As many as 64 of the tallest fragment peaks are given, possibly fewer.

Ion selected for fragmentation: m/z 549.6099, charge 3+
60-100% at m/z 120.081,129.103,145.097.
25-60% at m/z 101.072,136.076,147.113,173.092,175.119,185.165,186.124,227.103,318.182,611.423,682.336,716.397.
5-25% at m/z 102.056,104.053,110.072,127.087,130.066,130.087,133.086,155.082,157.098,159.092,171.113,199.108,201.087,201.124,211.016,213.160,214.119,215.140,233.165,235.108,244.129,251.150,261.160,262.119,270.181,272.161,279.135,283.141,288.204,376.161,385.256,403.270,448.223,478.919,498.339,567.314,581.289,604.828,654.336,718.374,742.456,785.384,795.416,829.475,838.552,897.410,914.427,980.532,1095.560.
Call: TAGDKFIESMSSFVK - fairly high
Formula: C73H115N17O24S | Theoretical neutral mass: 1645.8022 Da | Precursor error: +3.5 ppm | Share of listed intensity explained: 33% | Backbone bonds with an ion: 5 of 14 | Source protein: Disheveled-associated activator of morphogenesis 2-like (LOC116307050, A0A6P8J0Q7) | Stretches of unproven order: T1-A2, G3-I7, S9-M10, S11-V14
Labelled peaks:
147.113 → y1
567.314 → y5
785.384 → y7
914.427 → y8
173.092 → b2
129.103 → y1-18
130.087 → y1-17
897.410 → y8-17
155.082 → b2-18
145.097 → a2
448.223 → GDKF internal
102.056 → imm. E
104.053 → imm. M
120.081 → imm. F

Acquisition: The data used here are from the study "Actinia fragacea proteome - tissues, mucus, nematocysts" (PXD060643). Species: Actinia fragacea. Recorded for this sample: extract: SDT buffer protein extract, trypsin digest. The protease here was trypsin. Acquired on Q Exactive HF with HCD.